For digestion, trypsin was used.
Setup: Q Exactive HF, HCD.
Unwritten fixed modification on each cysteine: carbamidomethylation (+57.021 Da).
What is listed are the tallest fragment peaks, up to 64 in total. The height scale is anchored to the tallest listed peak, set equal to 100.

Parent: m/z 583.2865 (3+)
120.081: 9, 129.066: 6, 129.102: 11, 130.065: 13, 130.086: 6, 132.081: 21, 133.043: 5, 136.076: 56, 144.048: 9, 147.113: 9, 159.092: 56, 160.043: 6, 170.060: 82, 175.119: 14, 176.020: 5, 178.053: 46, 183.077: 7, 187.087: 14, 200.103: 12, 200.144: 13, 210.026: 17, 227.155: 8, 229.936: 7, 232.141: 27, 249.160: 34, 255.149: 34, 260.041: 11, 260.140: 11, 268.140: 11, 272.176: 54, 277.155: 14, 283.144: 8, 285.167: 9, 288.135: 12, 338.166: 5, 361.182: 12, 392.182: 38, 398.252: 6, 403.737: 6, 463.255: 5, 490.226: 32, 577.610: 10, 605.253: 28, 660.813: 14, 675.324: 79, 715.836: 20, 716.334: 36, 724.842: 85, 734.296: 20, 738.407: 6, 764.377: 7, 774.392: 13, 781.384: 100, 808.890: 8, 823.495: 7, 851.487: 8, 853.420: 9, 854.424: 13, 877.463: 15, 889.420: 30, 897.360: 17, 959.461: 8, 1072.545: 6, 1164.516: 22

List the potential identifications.
WIQRPGIYEDEEGR, 99%

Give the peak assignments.
| m/z | ion |
|---|---|
| 175.119 | y1 |
| 232.141 | y2 |
| 361.182 | y3 |
| 490.226 | y4 |
| 605.253 | y5 |
| 734.296 | y6 |
| 897.360 | y7 |
| 1164.516 | y10 |
| 660.813 | y11^2+ |
| 724.842 | y12^2+ |
| 781.384 | y13^2+ |
| 738.407 | b6 |
| 851.487 | b7 |
| 715.836 | y12-18^2+ |
| 716.334 | y12-17^2+ |
| 272.176 | a2 |
| 823.495 | a7 |
| 577.610 | prec-17^3+ |
| 249.160 | internal IY-28 |
| 277.155 | internal IY |
| 285.167 | internal QR |
| 398.252 | internal IQR |
| 136.076 | Imm-Y |
| 159.092 | Imm-W |

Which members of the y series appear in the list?
y1, y2, y3, y4, y5, y6, y7, y10, y11, y12 and y13.

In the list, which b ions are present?
b6 and b7.

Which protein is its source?
T-cell leukemia/lymphoma protein 1B (TCL1B, O95988), residues 17 to 30.